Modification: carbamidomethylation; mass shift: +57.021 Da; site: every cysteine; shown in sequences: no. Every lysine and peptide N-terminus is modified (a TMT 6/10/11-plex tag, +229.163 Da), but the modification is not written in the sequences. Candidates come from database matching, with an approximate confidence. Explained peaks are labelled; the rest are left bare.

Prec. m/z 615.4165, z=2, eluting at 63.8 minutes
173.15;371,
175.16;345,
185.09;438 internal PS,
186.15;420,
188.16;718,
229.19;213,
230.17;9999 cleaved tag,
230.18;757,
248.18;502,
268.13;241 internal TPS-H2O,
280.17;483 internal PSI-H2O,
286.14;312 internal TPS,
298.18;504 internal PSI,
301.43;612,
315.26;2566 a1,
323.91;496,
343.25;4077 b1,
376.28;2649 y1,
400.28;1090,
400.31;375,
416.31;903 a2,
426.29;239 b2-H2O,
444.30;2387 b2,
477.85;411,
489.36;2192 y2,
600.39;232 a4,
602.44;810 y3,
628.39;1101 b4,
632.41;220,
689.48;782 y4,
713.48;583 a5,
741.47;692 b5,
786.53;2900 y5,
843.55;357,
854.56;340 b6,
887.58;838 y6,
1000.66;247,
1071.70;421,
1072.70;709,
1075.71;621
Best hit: LTPSILK
Confidence in the match: toss-up
Close rivals: LTPSLLK (toss-up)
Mass alone cannot separate the I and L versions.
Precursor neutral mass: 1228.818 Da

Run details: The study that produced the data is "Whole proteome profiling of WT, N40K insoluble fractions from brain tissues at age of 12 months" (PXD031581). The material is from Mus musculus. Insoluble proteome of hippocampus from 12-month-old wild-type and N40K transgenic mice (splicing-related Alzheimer's disease model) was profiled to find protein changes in insoluble fractions. Samples were TMT-multiplexed and fractionated by basic pH reverse-phase chromatography before LC-MS/MS. Sample details: run type: fraction series; material: hippocampus; time: 12 months of age; extract: RIPA-insoluble fraction (8 M urea, 2% SDS); tmt mix: wild type and N40K transgenic; fraction: 34. enzyme=trypsin. Spectra were recorded on Q Exactive HF using HCD fragmentation.